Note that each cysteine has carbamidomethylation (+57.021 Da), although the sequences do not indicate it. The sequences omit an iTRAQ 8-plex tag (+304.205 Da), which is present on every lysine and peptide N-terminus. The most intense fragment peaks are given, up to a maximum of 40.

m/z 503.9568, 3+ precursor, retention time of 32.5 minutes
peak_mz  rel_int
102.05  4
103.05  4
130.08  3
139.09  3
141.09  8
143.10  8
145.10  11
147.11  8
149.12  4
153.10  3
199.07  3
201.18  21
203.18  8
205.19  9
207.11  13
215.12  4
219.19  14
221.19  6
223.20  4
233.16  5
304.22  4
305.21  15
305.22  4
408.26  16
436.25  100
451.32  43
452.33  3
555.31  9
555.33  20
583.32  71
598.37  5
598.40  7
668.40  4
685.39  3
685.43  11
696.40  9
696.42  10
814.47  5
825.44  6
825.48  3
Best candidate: MFIESFK, 99%
Modified residues: only the fixed ones | Theoretical neutral mass: 1508.8522 Da | Matched intensity: 59% | Bonds covered: 6 of 6 | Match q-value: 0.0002 | Protein match: inositol-3-phosphate synthase (Ahy_A03g011898, A0A444ZX63) | Position in protein: 1-7 | Measured neutral mass: 1508.849 Da | Stretches of unproven order: none
Explained peaks: 408.26 (a1+), 436.25 (b1+), 451.32 (y1+), 555.33 (a2+), 583.32 (b2+), 598.40 (y2+), 668.40 (a3+), 685.43 (y3+), 696.40 (b3+), 814.47 (y4+), 825.44 (b4+)

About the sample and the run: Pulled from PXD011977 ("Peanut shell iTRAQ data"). In terms of species, the sample is from Arachis hypogaea. Recorded for this sample: run type: fraction series; material: shell; extract: high-pH reversed-phase peptide fraction; itraq channels: mixed treatment conditions. Peptides were produced with trypsin as the protease. Instrument for these spectra: TripleTOF 5600.